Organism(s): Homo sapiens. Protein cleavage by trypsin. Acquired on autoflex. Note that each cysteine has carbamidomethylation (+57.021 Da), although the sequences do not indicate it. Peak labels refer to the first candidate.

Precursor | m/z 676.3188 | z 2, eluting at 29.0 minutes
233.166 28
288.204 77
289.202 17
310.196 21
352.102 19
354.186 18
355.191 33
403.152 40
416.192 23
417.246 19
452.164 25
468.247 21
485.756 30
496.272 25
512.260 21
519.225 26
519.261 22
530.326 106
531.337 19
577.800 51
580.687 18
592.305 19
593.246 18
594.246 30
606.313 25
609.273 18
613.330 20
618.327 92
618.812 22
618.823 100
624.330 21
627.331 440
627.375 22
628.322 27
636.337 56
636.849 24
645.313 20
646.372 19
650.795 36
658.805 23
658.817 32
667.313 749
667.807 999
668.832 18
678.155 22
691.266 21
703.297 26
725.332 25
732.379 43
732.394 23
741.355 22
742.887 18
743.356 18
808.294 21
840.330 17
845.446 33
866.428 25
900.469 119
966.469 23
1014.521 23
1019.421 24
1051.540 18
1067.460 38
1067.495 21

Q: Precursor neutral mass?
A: Neutral mass: 1350.623 Da; formula: (m/z − 1.00728) × 2.

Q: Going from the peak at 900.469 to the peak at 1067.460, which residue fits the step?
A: The match is serine (S) with phosphorylation: gap 166.991, residue mass 166.998.

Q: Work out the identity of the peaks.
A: 288.204 -> y(2); 354.186 -> b(3)-H3PO4; 403.152 -> b(7)-NH3(2+); 417.246 -> y(3); 452.164 -> b(3); 530.326 -> y(4); 627.331 -> parent-H3PO4(2+); 628.322 -> y(5)-NH3; 667.313 -> parent-H2O(2+); 667.807 -> parent-NH3(2+); 732.394 -> y(6); 900.469 -> y(8); 966.469 -> b(9)-H3PO4; 1067.460 -> y(9)

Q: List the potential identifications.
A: QRS(+79.97)PASDLELR
ID confidence: 0.99

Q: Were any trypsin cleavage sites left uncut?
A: It contains 1, located after R2.

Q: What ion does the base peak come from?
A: What appears at m/z 667.807 is parent-NH3(2+), namely the whole peptide after loss of ammonia.